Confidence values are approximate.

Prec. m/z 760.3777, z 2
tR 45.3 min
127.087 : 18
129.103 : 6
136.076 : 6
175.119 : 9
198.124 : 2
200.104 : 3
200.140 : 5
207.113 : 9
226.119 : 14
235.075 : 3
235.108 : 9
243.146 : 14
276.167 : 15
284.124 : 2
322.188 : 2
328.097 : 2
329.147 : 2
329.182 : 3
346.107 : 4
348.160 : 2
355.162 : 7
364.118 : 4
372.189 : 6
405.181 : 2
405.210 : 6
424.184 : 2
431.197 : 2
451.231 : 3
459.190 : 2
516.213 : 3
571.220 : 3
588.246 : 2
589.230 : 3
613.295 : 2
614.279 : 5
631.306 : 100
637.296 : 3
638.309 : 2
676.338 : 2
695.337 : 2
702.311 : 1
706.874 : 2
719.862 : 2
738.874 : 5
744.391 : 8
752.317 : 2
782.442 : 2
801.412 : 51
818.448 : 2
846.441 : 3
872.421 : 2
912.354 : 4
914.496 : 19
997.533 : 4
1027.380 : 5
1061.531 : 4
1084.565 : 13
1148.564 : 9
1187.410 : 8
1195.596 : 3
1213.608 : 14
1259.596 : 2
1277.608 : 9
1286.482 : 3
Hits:
#1 AK(+43.01)ESM(+15.99)IGIPEETR | very likely
#2 (+43.01)-AKESM(+15.99)IGIPEETR | long shot
The fragments leave the site open.
Chemical formula: C62H106N18O24S
Error: +4.0 ppm
Bonds covered: 10 of 12
Protein match: Glutamyl-tRNA(Gln) amidotransferase subunit E (gatE, Q6LXT2)
Protein's organism: Methanococcus maripaludis
Neutral mass: 1518.741 Da
Order not fixed by the main ion series: A1-K2, P9-E10
Peak annotations (top candidate):
127.087 : 18 "none"
129.103 : 6 "none"
136.076 : 6 "none"
175.119 : 9 "y1"
198.124 : 2 "none"
200.104 : 3 "none"
200.140 : 5 "none"
207.113 : 9 "none"
226.119 : 14 "b2-NH3"
235.075 : 3 "internal SM(+15.99)"
235.108 : 9 "none"
243.146 : 14 "b2"
276.167 : 15 "y2"
284.124 : 2 "none"
322.188 : 2 "none"
328.097 : 2 "none"
329.147 : 2 "none"
329.182 : 3 "none"
346.107 : 4 "internal ESM(+15.99)-H2O"
348.160 : 2 "internal SM(+15.99)I"
355.162 : 7 "b3-NH3"
364.118 : 4 "internal ESM(+15.99)"
372.189 : 6 "b3"
405.181 : 2 "internal SM(+15.99)IG"
405.210 : 6 "y3"
424.184 : 2 "none"
431.197 : 2 "none"
451.231 : 3 "none"
459.190 : 2 "none"
516.213 : 3 "none"
571.220 : 3 "none"
588.246 : 2 "b5-H2O"
589.230 : 3 "b5-NH3"
613.295 : 2 "y5-H2O"
614.279 : 5 "y5-NH3"
631.306 : 100 "y5"
637.296 : 3 "none"
638.309 : 2 "none"
676.338 : 2 "none"
695.337 : 2 "none"
702.311 : 1 "b6-NH3"
706.874 : 2 "none"
719.862 : 2 "none"
738.874 : 5 "none"
744.391 : 8 "y6"
752.317 : 2 "none"
782.442 : 2 "none"
801.412 : 51 "y7"
818.448 : 2 "none"
846.441 : 3 "none"
872.421 : 2 "b8-NH3"
912.354 : 4 "none"
914.496 : 19 "y8"
997.533 : 4 "y9-CH4SO"
1027.380 : 5 "none"
1061.531 : 4 "y9"
1084.565 : 13 "y10-CH4SO"
1148.564 : 9 "y10"
1187.410 : 8 "none"
1195.596 : 3 "none"
1213.608 : 14 "y11-CH4SO"
1259.596 : 2 "y11-H2O"
1277.608 : 9 "y11"
1286.482 : 3 "none"

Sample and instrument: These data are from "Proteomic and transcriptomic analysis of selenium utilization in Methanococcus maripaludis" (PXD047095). The sample was obtained from Methanococcus maripaludis. Sample conditions: strain: JJ (DSM 2067); genome: CP026606; material: cells; medium: McSe medium. Proteolysis was carried out with trypsin. Instrument and fragmentation method: Q Exactive, HCD.